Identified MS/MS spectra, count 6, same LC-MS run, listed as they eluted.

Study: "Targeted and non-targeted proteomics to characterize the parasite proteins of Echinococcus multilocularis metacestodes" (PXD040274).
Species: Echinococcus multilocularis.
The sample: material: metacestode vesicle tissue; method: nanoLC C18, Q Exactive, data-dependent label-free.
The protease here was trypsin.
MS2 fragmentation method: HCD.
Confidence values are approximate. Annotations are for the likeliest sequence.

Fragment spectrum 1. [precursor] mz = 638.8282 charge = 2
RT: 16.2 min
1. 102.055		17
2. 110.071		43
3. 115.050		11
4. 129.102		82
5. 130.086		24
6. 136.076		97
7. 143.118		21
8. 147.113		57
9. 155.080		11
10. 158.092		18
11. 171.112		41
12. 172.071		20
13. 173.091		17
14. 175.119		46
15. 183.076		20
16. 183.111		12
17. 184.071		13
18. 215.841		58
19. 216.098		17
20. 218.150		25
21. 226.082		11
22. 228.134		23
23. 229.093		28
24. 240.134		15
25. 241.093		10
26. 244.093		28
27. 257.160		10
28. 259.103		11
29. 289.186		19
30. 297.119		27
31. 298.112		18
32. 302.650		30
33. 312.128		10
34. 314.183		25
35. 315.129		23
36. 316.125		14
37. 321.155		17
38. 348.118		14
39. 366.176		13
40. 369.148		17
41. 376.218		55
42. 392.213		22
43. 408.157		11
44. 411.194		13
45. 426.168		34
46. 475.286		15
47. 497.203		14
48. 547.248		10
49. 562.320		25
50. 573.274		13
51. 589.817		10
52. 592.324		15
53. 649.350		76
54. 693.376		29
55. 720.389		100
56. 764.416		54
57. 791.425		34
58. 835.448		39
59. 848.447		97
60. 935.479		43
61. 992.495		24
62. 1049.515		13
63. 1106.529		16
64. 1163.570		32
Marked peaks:
115.050: GG internal
129.102: y1-H2O
130.086: y1-NH3
143.118: a2
147.113: y1
171.112: b2
172.071: GGG internal
216.098: SGA internal
218.150: y2
228.134: b3
229.093: GGGG internal
259.103: GGGS internal
289.186: y3
376.218: y4
411.194: b6-H2O
475.286: y5
562.320: y6
573.274: y15-H2O 2+
649.350: y7
720.389: y8
791.425: y9
848.447: y10
935.479: y11
992.495: y12
1049.515: y13
1163.570: y15
Call: LGGGGSGAASSVSAAK
Conf.: 99%
Error: -0.0 ppm; Share of listed intensity explained: 51%

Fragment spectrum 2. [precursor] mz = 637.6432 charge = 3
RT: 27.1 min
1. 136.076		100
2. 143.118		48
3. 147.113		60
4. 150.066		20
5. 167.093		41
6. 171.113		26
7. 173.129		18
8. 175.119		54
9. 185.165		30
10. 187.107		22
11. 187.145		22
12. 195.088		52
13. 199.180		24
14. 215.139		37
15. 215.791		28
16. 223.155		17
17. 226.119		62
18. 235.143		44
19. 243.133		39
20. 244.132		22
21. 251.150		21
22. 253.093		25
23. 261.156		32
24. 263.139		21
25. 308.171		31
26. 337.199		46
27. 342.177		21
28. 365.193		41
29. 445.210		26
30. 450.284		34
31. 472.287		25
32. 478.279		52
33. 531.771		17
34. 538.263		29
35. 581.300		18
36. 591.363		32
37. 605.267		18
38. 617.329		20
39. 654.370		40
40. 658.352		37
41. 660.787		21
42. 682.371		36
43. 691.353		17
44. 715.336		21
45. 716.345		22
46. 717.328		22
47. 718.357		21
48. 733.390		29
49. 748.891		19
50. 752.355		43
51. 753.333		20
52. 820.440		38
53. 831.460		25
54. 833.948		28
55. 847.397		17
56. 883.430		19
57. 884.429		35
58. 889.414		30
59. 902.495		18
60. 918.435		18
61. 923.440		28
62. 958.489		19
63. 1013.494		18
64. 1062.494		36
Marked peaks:
136.076: immonium Y
143.118: a2
147.113: y1
171.113: b2
244.132: y2-NH3
261.156: y2
308.171: LGH internal
337.199: a4
365.193: b4
445.210: y8 2+
450.284: a5
478.279: b5
538.263: y5
591.363: b6
660.787: y12 2+
717.328: y13 2+
752.355: y7
889.414: y8
918.435: y17-H2O 2+
923.440: b9
Call: GLGHLIGC(+57.02)DVHDVGGYNK
Conf.: 99%
Error: -1.4 ppm; Share of listed intensity explained: 38%

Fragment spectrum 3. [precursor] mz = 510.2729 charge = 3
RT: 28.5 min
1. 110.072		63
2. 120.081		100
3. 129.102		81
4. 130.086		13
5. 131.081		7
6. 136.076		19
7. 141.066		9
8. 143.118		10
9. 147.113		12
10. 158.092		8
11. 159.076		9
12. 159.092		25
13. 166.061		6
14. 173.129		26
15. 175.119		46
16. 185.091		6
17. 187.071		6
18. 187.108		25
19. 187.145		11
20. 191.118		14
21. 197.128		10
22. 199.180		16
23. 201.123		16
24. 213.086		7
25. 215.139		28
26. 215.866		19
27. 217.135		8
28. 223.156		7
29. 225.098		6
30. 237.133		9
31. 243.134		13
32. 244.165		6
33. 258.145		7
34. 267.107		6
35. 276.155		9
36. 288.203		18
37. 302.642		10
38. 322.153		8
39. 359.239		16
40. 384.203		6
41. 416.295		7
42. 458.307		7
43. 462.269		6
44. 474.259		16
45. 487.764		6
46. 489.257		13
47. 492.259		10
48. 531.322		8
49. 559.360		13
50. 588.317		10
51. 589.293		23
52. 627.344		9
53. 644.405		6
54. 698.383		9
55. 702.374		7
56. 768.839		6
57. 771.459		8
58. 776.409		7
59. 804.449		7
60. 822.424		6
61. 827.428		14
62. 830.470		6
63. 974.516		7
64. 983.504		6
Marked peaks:
120.081: b2-NH3 2+
158.092: y1-NH3
175.119: y1
288.203: y2
474.259: y4
589.293: y5
627.344: b5
698.383: b6
702.374: y6
827.428: b7
Call: VRELEAELDGEIR
Conf.: 99%
Error: +5.0 ppm; Share of listed intensity explained: 27%
Apparently also in the isolation window: ELVSNASDALDKLR, charge 3, m/z 510.94; its peaks: b2 243.134, y3 416.295, y4 531.322, y5 644.405, y7 830.470

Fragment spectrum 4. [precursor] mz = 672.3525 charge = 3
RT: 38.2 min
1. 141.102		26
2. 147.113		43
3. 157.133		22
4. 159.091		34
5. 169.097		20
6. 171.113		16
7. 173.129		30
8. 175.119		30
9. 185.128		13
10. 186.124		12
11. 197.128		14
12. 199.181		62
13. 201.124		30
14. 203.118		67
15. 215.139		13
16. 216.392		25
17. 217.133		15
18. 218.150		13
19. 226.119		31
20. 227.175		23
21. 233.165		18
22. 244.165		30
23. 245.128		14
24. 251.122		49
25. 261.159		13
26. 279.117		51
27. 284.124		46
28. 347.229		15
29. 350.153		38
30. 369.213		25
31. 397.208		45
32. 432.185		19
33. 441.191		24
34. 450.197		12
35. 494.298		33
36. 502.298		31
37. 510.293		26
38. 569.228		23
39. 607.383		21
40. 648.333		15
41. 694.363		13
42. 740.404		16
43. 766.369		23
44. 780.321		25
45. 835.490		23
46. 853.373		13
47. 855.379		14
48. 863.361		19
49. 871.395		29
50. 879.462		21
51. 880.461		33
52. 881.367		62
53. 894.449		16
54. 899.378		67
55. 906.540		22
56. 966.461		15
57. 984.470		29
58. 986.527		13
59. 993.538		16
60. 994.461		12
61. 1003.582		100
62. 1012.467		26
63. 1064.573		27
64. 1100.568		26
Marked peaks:
147.113: y1
284.124: PAD internal
347.229: y3
397.208: IPAD internal
441.191: b8-H2O 2+
450.197: b8 2+
494.298: y4
502.298: y9 2+
510.293: PADII internal
569.228: b5-H2O
607.383: y5
780.321: b7-H2O
835.490: y7
871.395: a8
881.367: b8-H2O
899.378: b8
906.540: y8
984.470: a9
994.461: b9-H2O
1003.582: y9
1012.467: b9
Call: EGDERPNTIPADIIFTVK
Conf.: 90%
Error: -0.7 ppm; Share of listed intensity explained: 41%

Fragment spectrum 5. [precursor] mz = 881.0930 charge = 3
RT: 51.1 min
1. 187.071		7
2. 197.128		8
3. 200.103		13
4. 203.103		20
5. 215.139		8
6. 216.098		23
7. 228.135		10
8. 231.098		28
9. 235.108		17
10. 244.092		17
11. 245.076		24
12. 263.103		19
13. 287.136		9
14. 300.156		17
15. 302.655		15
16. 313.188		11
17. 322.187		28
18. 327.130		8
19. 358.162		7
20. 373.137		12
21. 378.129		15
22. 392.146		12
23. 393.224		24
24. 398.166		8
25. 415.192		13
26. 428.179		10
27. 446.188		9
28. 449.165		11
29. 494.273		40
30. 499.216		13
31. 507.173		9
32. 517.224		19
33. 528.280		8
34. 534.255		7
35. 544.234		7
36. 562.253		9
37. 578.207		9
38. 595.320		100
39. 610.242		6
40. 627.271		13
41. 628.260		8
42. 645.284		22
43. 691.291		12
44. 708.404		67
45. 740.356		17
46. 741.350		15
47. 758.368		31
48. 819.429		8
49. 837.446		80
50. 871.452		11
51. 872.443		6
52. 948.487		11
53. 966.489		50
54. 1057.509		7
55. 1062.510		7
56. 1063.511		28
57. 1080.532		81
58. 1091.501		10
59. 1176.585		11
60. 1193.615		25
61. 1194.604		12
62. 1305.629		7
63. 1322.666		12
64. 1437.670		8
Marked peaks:
187.071: AD internal
197.128: IT-H2O internal
200.103: QA internal
203.103: a2
215.139: IT internal
216.098: SQ internal
228.135: LN internal
231.098: b2
235.108: DF-CO internal
244.092: NE internal
245.076: DE internal
263.103: DF internal
287.136: SQA internal
300.156: LAD internal
313.188: AQI internal
322.187: y2
358.162: DEL internal
373.137: NEE internal
378.129: DFD internal
392.146: FDE internal
393.224: y3
415.192: SQAQ internal
428.179: b4-H2O
446.188: b4
449.165: ADFD internal
494.273: y4
499.216: b5-H2O
507.173: DFDE internal
517.224: b5
595.320: y5
627.271: b6-H2O
628.260: b6-NH3
645.284: b6
708.404: y6
740.356: b7-H2O
758.368: b7
819.429: y7-H2O
837.446: y7
871.452: b8
948.487: y8-H2O
966.489: y8
1057.509: b10
1063.511: y9-NH3
1080.532: y9
1176.585: y10-NH3
1193.615: y10
1305.629: y11-NH3
1322.666: y11
Call: TESQAQILADFDELNEEITTAFR
Conf.: 99%
Error: +0.6 ppm; Share of listed intensity explained: 88%

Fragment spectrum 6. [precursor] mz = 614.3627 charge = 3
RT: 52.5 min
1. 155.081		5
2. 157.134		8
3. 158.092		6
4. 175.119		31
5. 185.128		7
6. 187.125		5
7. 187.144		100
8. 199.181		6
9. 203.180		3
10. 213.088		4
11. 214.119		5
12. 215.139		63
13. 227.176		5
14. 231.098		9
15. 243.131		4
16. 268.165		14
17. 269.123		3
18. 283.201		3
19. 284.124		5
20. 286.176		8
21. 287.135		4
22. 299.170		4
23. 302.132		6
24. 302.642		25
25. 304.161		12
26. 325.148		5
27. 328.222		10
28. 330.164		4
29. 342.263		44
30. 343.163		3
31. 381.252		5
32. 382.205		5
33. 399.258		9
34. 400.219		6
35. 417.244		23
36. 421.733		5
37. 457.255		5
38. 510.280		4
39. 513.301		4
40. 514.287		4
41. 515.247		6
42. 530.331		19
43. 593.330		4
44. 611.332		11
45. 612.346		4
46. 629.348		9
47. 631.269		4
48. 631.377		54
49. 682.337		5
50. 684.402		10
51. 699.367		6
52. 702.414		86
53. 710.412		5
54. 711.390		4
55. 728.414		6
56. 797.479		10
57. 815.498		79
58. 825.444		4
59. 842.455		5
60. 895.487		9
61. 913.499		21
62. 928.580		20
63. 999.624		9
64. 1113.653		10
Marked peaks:
157.134: LA-CO internal
158.092: y1-NH3
175.119: y1
185.128: LA internal
187.144: a2
199.181: LL-CO internal
213.088: TE-H2O internal
214.119: VN internal
215.139: b2
227.176: LL internal
231.098: TE internal
243.131: LE internal
268.165: LAT-H2O internal
284.124: ATE-H2O internal
286.176: LAT internal
287.135: y2-NH3
299.170: NAL internal
302.132: ATE internal
304.161: y2
325.148: EVN-H2O internal
328.222: b3
330.164: TEV internal
343.163: EVN internal
381.252: b4-H2O
399.258: b4
400.219: y3-NH3
417.244: y3
513.301: y4-NH3
530.331: y4
611.332: b6-H2O
629.348: b6
631.377: y5
684.402: y6-H2O
702.414: y6
710.412: b7-H2O
728.414: b7
797.479: y7-H2O
815.498: y7
825.444: b8-NH3
842.455: b8
895.487: b9-H2O
913.499: b9
928.580: y8
999.624: y9
1113.653: y10
Call: TLLATEVNALLATLLER
Conf.: 99%
Error: -0.4 ppm; Share of listed intensity explained: 84%